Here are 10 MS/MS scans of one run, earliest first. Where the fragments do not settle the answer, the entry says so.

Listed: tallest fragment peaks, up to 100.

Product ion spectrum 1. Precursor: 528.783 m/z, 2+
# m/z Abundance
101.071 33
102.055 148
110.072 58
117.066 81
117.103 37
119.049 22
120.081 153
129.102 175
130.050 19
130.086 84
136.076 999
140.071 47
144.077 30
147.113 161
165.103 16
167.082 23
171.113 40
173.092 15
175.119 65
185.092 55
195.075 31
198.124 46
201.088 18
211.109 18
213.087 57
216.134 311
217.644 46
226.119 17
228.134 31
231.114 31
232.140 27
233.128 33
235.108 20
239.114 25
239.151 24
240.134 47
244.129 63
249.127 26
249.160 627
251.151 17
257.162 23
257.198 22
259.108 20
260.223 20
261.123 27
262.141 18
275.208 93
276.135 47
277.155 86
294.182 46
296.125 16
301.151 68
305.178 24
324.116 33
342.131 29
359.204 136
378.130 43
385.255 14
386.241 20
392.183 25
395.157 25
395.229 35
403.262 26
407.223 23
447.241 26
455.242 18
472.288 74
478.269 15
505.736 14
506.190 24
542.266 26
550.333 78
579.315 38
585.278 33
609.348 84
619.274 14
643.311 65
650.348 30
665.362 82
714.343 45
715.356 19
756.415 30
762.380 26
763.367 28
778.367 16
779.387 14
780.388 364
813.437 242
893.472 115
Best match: [+57.0215]-SVGFHLPSR
Chance of being right: 0.60
What each peak is:
110.072  immonium H
117.066  a1
120.081  immonium F
175.119  y1
216.134  a2
226.119  b2-18
228.134  y4-17(2+)
244.129  b2
301.151  b3
305.178  y5(2+)
359.204  y3
407.223  y7(2+)
455.242  internal GFHL
472.288  y4
585.278  b5
609.348  y5
756.415  y6
813.437  y7

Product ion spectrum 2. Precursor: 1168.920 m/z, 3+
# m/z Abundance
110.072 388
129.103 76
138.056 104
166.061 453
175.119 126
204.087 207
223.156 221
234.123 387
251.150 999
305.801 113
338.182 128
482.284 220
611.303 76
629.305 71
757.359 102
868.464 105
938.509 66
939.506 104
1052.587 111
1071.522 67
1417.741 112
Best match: IHSGSFQSQVELSNDQEKAHLDIAGSLEGHLR as its M+2 isotope
Chance of being right: 0.90
Elemental formula: C149H236N46O52
Intensity explained: 62%
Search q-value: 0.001
Taxon: Homo sapiens
What each peak is:
110.072  immonium H
175.119  y1
223.156  a2
251.150  b2
338.182  b3
482.284  y4
629.305  b6
757.359  b7
868.464  y8
939.506  y9
1052.587  y10
1071.522  b10

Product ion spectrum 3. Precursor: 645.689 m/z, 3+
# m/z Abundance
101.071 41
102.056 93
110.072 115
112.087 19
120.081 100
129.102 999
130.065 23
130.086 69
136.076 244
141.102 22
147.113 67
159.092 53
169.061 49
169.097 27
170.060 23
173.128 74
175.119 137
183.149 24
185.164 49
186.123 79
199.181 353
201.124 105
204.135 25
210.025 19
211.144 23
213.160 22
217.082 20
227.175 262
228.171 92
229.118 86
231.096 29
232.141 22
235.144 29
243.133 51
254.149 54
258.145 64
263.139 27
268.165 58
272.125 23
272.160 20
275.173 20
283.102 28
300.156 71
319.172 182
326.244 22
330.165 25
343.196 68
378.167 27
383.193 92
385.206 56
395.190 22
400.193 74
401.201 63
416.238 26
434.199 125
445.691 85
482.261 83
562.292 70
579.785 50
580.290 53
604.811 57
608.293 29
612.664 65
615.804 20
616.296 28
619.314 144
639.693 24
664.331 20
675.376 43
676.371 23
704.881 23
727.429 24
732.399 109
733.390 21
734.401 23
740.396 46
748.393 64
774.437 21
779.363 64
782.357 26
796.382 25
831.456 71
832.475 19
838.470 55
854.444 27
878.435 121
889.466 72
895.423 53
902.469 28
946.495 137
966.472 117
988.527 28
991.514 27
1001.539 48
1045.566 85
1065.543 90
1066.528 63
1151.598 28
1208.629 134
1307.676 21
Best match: VKDLATVYVDVLK[+57.0215]DSGR
Chance of being right: 0.70
What each peak is:
112.087  immonium R-17
136.076  immonium Y
175.119  y1
211.144  b2-17
228.171  b2
232.141  y2
254.149  internal ATV-18
272.160  internal ATV
300.156  internal DLA
319.172  y3
343.196  b3
378.167  internal YVD
401.201  internal DLAT
416.238  y7(2+)
434.199  y4
604.811  y10(2+)
612.664  y16(3+)
619.314  y5
639.693  p-18(3+)
704.881  y12(2+)
727.429  b7
732.399  y6
740.396  y13(2+)
831.456  y7
854.444  y15(2+)
946.495  y8
1045.566  y9
1208.629  y10
1307.676  y11

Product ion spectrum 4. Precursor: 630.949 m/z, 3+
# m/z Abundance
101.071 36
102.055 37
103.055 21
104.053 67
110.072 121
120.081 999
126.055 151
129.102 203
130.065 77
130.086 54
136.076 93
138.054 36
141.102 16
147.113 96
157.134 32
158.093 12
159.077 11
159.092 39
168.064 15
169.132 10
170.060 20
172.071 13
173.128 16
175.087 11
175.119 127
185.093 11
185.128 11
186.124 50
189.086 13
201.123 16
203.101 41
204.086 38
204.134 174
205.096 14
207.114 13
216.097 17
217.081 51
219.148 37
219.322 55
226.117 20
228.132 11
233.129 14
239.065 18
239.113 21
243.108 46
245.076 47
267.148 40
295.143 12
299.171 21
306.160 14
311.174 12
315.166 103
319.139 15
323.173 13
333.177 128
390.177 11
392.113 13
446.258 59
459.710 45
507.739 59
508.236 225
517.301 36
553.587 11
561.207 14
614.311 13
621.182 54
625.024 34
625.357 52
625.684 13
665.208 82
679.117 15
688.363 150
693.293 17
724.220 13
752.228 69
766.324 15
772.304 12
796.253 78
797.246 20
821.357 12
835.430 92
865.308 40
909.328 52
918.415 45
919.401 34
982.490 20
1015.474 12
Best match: TEHGSEMLFFGNAIEGK with an aluminium ion in place of three protons (+23.958 Da) (unlocalised)
Chance of being right: 0.90
Taxon: Homo sapiens
What each peak is:
102.055  immonium E
104.053  immonium M
110.072  immonium H
120.081  immonium F
129.102  y1-18
130.086  y1-17
147.113  y1
157.134  internal AI-28
172.071  internal GN
185.128  internal AI
186.124  y2-18
189.086  internal SE-28
204.134  y2
205.096  internal FG
217.081  internal SE
243.108  internal GNA
267.148  internal FF-28
295.143  internal FF
299.171  internal NAI
315.166  y3-18
319.139  internal FGN
333.177  y3
390.177  internal FGNA
392.113  b3
446.258  y4
517.301  y5
614.311  y6-17
665.208  b6
688.363  y7
796.253  b7
835.430  y8
909.328  b8
982.490  y9

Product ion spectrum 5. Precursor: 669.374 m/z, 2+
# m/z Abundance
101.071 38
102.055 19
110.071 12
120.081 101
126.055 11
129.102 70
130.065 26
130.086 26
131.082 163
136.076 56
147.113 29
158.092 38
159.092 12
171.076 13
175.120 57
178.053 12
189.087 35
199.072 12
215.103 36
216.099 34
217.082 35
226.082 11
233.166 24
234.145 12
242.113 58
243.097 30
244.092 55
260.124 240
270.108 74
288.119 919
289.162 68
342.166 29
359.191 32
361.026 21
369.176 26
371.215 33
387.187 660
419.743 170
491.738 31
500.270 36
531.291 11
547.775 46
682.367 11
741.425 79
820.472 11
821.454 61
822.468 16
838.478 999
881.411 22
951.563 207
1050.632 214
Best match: TE[+57.0215]VIPPLIENR
Chance of being right: 0.55
Other possibilities: [+57.0215]-TEVIPPLIENR (0.20)
What each peak is for the leading candidate:
102.055  immonium E
158.092  y1-17
175.120  y1
216.099  internal EN-28
226.082  internal EN-18
244.092  internal EN
260.124  a2
270.108  b2-18
288.119  b2
289.162  y2
359.191  a3
369.176  b3-18
371.215  y6(2+)
387.187  b3
419.743  y7(2+)
500.270  b4
531.291  y4
741.425  y6
820.472  y7-18
821.454  y7-17
838.478  y7
951.563  y8
1050.632  y9

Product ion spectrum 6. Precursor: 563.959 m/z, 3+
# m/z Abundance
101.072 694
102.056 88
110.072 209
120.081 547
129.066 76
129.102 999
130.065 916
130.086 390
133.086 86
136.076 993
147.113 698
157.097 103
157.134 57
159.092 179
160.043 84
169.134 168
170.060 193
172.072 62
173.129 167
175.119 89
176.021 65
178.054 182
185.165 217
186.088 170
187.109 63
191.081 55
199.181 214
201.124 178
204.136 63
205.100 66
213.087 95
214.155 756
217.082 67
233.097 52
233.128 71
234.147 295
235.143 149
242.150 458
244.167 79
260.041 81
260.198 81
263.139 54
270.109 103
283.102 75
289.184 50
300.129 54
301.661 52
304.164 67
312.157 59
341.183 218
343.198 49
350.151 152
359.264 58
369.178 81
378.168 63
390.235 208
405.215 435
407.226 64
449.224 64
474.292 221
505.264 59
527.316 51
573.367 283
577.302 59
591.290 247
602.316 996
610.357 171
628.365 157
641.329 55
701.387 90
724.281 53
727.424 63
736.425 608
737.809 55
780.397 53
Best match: [+57.0215]-ALYWVNGQVPDGVSK
Chance of being right: 0.90
Elemental formula: C77H116N20O23
Intensity explained: 56%
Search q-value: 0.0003
Taxon: Homo sapiens
What each peak is:
101.072  a1
129.066  b1
129.102  y1-18
130.086  y1-17
136.076  immonium Y
147.113  y1
157.097  internal GV
159.092  immonium W
172.072  internal NG
186.088  internal GQ
187.109  y4-17(2+)
213.087  internal PD
214.155  a2
234.147  y2
242.150  b2
270.109  internal PDG
300.129  internal NGQ
301.661  y6(2+)
312.157  internal VPD
350.151  internal YW
369.178  internal VPDG
390.235  y4
405.215  b3
505.264  y5
591.290  b4
602.316  y6
701.387  y7

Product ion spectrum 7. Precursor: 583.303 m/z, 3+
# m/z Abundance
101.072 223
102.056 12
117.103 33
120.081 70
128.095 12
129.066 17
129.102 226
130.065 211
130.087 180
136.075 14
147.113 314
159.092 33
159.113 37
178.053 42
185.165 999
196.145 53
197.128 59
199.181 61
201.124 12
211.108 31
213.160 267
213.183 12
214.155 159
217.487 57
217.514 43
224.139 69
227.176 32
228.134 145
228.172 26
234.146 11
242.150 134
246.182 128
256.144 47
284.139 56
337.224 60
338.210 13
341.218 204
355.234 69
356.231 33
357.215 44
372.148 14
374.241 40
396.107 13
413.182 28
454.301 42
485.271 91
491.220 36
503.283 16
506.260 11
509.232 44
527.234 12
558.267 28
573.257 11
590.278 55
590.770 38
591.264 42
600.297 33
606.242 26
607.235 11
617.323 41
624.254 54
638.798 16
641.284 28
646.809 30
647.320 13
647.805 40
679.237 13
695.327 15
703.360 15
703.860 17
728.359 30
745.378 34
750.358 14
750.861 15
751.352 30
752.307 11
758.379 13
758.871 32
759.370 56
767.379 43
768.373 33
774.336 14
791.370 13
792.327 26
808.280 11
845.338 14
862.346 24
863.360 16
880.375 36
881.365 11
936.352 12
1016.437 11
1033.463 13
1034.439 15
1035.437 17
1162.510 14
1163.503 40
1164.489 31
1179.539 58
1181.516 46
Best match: IVQILPWEQNEQVK, carrying an aluminium ion in place of three protons (+23.958 Da) at an undetermined site
Chance of being right: 0.90
Taxon: Homo sapiens
What each peak is:
101.072  immonium Q
102.056  immonium E
129.102  y1-18
130.087  y1-17
147.113  y1
159.092  immonium W
185.165  a2
199.181  internal IL-28
213.160  b2
214.155  internal QI-28
227.176  internal IL
228.134  internal VQ
228.172  y2-18
242.150  internal QI
246.182  y2
256.144  internal PW-28
284.139  internal PW
341.218  b3
355.234  internal QIL
356.231  y3-18
357.215  y3-17
374.241  y3
396.107  internal E[+23.9581]QN
454.301  b4
485.271  y4-18
503.283  y4
591.264  y9(2+)
600.297  y5-17
617.323  y5
638.798  y10-18(2+)
647.805  y10(2+)
728.359  y6-17
745.378  y6
759.370  y12-18(2+)
768.373  y12(2+)
808.280  internal PWE[+23.9581]QNE
880.375  y7-18
881.365  y7-17
1163.503  y9-18
1164.489  y9-17
1181.516  y9

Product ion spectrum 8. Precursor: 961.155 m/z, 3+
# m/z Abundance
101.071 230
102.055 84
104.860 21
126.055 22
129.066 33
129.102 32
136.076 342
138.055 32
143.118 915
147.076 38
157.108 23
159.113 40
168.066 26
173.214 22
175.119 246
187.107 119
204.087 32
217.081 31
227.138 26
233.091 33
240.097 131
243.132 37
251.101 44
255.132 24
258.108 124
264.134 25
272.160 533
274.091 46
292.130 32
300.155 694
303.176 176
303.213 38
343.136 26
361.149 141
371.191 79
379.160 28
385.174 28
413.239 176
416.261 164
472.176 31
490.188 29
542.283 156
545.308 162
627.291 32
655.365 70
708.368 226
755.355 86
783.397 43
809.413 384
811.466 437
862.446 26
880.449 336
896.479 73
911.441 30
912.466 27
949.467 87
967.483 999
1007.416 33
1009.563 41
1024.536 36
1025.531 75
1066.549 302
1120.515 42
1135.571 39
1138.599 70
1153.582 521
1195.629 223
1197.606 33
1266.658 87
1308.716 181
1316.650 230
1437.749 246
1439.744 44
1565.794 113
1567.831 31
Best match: [+57.0215]-LELELRPTGEIEQYSVSATYELQR
Chance of being right: 0.55
Other possibilities: LE[+57.0215]LELRPTGEIEQYSVSATYELQR (0.20)
What each peak is for the leading candidate:
101.071  immonium Q
102.055  immonium E
136.076  immonium Y
143.118  a1
157.108  y1-18
159.113  internal SV-28
175.119  y1
187.107  internal SV
233.091  internal YS-18
240.097  internal EQ-18
243.132  internal EL
251.101  internal YS
258.108  internal EQ
264.134  internal QY-28
272.160  a2
292.130  internal QY
300.155  b2
303.176  y2
361.149  internal QYS-18
371.191  internal IEQ
379.160  internal QYS
385.174  internal PTGE
413.239  b3
416.261  y3
542.283  b4
545.308  y4
655.365  b5
708.368  y5
809.413  y6
811.466  b6
862.446  y7-18
880.449  y7
949.467  y8-18
967.483  y8
1009.563  b8
1066.549  y9
1135.571  y10-18
1153.582  y10
1195.629  b10
1308.716  b11
1316.650  y11
1437.749  b12

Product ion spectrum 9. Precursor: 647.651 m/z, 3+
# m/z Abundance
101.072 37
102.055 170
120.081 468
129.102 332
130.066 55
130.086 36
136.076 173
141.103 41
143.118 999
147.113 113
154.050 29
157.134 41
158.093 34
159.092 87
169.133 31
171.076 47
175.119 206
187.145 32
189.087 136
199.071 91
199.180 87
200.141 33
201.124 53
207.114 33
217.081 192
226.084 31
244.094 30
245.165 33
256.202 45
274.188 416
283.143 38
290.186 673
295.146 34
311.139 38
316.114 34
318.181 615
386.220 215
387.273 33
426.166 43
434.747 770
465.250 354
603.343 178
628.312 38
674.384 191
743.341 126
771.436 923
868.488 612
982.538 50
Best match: [+57.0215]-IFFYDSENPPASEVLR
Chance of being right: 0.75
What each peak is:
102.055  immonium E
120.081  immonium F
136.076  immonium Y
143.118  a1
158.093  y1-17
175.119  y1
189.087  internal SE-28
199.071  internal SE-18
217.081  internal SE
226.084  internal EN-18
244.094  internal EN
283.143  internal FY-28
290.186  a2
295.146  internal FF
311.139  internal FY
318.181  b2
386.220  y7(2+)
387.273  y3
426.166  internal FYD
434.747  y8(2+)
465.250  b3
603.343  y5
628.312  b4
674.384  y6
743.341  b5
771.436  y7
868.488  y8
982.538  y9

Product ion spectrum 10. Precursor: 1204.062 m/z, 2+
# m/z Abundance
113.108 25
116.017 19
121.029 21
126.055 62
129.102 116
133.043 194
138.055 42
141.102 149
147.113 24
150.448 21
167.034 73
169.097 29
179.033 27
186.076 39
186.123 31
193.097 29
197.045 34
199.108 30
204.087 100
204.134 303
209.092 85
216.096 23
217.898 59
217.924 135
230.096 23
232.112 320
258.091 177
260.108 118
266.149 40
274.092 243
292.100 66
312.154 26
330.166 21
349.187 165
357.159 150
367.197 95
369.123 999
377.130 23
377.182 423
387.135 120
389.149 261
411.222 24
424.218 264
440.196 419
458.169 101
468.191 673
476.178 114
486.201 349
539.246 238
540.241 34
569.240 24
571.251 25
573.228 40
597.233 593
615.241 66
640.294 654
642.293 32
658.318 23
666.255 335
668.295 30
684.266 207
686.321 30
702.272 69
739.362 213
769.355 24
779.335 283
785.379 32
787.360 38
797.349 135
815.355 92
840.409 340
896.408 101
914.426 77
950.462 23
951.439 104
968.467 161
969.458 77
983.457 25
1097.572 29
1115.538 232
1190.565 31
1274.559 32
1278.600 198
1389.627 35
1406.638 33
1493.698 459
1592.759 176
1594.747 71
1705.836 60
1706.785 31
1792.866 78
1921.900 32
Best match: EPC[+57.0215]VESLVSQYFQTVTD[+57.0215]YGK
Chance of being right: 0.75
What each peak is:
129.102  y1-18
133.043  immonium C(cam)
147.113  y1
186.123  y2-18
199.108  a2
204.134  y2
209.092  b2-18
216.096  internal SQ
230.096  internal PC[+57.0215]-28
232.112  internal C[+57.0215]V-28
258.091  internal PC[+57.0215]
260.108  internal C[+57.0215]V
312.154  internal ESL-18
330.166  internal ESL
349.187  y3-18
357.159  internal PC[+57.0215]V
367.197  y3
369.123  b3-18
377.182  internal FQT
387.135  b3
389.149  internal C[+57.0215]VE
468.191  b4-18
476.178  internal C[+57.0215]VES
486.201  b4
539.246  y4
540.241  internal YFQT
597.233  b5-18
615.241  b5
640.294  y5
684.266  b6-18
686.321  internal PC[+57.0215]VESL
702.272  b6
739.362  y6
787.360  a7
797.349  b7-18
815.355  b7
840.409  y7
896.408  b8-18
914.426  b8
950.462  y8-18
951.439  y8-17
968.467  y8
983.457  b9-18
1115.538  y9
1274.559  b11-18
1278.600  y10
1389.627  y11-17
1493.698  y12
1592.759  y13
1705.836  y14
1792.866  y15
1921.900  y16

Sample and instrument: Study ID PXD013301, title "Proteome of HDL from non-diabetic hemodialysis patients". Sample organism: Homo sapiens. Cleavage enzyme: trypsin. The data come from Q Exactive.